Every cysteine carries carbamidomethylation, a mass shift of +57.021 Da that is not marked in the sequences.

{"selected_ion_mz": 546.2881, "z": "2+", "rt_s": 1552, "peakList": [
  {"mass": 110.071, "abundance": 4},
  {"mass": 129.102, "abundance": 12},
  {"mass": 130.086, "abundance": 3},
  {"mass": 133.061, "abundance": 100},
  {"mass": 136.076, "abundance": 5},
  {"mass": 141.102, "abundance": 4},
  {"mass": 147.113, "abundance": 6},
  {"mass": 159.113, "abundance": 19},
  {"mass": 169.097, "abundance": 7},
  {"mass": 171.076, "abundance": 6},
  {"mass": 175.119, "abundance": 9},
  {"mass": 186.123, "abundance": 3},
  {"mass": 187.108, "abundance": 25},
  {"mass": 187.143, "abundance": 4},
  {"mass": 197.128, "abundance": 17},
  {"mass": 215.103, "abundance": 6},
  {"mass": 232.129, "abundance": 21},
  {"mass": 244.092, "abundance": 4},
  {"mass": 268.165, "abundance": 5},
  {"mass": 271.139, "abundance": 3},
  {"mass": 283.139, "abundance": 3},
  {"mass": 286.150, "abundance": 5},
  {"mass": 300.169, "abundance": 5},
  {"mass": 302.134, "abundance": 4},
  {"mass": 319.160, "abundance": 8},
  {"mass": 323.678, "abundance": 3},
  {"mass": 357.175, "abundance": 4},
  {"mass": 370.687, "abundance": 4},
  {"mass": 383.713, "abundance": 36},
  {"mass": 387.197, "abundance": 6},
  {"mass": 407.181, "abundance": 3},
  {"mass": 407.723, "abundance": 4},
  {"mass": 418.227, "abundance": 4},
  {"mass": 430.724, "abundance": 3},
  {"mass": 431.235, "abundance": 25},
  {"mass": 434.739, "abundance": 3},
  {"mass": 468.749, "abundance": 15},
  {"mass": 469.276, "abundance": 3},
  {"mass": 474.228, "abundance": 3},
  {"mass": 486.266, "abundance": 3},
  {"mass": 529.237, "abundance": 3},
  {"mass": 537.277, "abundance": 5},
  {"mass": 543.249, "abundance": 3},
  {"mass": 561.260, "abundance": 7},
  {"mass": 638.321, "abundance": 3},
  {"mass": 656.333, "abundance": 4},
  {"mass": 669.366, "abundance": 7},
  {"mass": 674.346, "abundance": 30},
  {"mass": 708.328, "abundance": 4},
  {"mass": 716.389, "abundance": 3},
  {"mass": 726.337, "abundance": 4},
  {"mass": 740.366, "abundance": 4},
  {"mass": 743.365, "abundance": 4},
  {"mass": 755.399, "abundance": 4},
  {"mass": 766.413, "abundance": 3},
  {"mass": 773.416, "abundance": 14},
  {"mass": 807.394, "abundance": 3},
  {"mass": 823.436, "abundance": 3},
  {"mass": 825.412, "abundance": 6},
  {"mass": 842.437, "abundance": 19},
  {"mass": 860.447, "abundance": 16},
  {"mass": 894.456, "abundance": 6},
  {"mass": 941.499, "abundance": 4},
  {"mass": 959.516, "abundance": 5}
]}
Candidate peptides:
#1 GK(+114.04)SSSIVSVN 99%
Mods: a diglycine remnant of ubiquitin on K2
Calculated monoisotopic mass: 1090.5619 Da
Backbone bonds with an ion: 8 of 9
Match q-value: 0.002
Organism: Phaffia rhodozyma
Specificity: one end was not made by the enzyme
Stretches of unproven order: G1-K2
What each peak is: y1 (133.061), int. VS-CO (159.113), int. VS-H2O (169.097), int. VS (187.108), y2-NH3 (215.103), y2 (232.129), b2-NH3 (283.139), b2 (300.169), y3-NH3 (302.134), y3 (319.160), b3 (387.197), y4 (418.227), b8(2+) (430.724), b4 (474.228), parent-H2O(2+) (537.277), b5-H2O (543.249), b5 (561.260), b6-H2O (656.333), b6 (674.346), b7-H2O (755.399), b7 (773.416), b8-H2O (842.437), b8 (860.447), b9-H2O (941.499), b9 (959.516)

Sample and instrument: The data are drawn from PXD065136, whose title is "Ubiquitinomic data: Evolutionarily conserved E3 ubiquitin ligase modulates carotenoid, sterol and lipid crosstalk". In terms of species, the sample is from Phaffia rhodozyma. Recorded for this sample: strain: CBS 6938; material: cells; time: 12 h culture; extract: K-ε-GG ubiquitin remnant peptide enrichment. Digestion was done with trypsin. Spectra were recorded on Q Exactive HF-X using HCD fragmentation.